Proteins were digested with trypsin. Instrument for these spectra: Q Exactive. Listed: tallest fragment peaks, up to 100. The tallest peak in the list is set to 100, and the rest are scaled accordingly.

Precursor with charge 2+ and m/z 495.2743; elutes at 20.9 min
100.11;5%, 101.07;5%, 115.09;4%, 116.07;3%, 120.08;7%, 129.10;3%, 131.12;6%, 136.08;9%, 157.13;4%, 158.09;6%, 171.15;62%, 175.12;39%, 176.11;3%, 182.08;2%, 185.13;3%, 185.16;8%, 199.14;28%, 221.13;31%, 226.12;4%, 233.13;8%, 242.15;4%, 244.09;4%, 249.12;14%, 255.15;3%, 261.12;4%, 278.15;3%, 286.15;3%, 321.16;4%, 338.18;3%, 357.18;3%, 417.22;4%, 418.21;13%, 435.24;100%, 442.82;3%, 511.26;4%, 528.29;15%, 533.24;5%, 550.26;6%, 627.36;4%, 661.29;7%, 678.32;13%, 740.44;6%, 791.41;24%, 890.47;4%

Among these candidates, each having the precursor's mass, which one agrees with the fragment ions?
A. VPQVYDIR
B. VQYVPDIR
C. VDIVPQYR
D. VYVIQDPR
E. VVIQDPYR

E
b and y ions that find a matching peak: 2 for A, 2 for B, 3 for C, 2 for D and 8 for E.

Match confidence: 99%
Fragment annotation: 435.24 = y3, 171.15 = a2, 175.12 = y1, 199.14 = b2, 791.41 = y6, 418.21 = y3-NH3, 678.32 = y5, 136.08 = immonium Y, 233.13 = int PY-CO, 661.29 = y5-NH3, 550.26 = y4, 158.09 = y1-NH3, 101.07 = immonium Q, 533.24 = y4-NH3, 890.47 = y7, 321.16 = y2-NH3, 261.12 = int PY, 242.15 = int IQ, 417.22 = y3-H2O, 244.09 = int QD, 357.18 = int IQD, 338.18 = y2